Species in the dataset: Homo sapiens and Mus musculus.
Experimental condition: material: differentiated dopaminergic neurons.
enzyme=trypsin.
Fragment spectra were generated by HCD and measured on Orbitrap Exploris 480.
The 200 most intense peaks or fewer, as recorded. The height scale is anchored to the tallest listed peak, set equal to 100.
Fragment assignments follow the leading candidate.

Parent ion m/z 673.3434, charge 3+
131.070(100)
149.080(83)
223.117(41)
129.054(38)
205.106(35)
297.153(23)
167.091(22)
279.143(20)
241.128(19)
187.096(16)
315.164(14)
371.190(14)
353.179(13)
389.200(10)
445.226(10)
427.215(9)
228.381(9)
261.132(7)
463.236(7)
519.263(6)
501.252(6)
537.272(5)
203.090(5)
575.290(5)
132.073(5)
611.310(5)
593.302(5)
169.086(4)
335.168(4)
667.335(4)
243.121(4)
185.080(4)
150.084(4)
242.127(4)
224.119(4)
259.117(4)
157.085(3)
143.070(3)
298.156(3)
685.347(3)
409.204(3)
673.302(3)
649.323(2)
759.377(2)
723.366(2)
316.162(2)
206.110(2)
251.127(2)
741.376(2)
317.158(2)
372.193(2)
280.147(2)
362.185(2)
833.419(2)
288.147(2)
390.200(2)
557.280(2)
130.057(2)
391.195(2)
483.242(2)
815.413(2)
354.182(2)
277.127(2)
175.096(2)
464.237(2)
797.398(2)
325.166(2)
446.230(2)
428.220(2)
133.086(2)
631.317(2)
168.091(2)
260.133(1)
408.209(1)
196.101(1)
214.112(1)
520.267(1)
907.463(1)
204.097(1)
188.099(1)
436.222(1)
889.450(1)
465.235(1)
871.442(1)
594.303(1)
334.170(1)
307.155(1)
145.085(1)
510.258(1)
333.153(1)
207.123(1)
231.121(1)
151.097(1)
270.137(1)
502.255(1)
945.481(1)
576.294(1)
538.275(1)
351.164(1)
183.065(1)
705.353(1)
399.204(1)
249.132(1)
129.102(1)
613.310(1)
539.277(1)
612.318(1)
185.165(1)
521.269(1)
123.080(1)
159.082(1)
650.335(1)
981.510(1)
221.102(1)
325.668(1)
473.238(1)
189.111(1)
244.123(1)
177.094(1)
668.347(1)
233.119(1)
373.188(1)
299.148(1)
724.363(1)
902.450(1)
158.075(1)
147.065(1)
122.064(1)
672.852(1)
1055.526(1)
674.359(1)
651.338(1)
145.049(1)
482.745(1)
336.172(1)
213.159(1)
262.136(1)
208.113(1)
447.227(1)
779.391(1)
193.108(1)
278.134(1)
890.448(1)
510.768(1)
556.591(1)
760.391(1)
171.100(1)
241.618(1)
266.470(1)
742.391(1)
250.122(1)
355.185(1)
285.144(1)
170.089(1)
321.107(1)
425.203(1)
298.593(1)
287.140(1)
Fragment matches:
483.242 → y4
242.127 → y4++
335.168 → y5++ +W
557.280 → y9++
685.347 → y11++ +QK
261.132 → b2 +LM[Oxidation]
649.323 → b6
510.258 → b9++ +QKN
465.235 → y4-H2O
243.121 → b2-H2O
631.317 → b6-H2O
759.377 → b7-H2O
501.252 → b9-H2O++
233.119 → a2
667.335 → precursor-H2O+++
244.123 → b2-H2O M+1
262.136 → b2 M+1
510.768 → b9++ M+1
650.335 → b6 M+1
651.338 → b6 M+2
760.391 → b7-H2O M+1
Candidate peptides:
- LM[Oxidation]PPPPQKNKDSWLDHV: low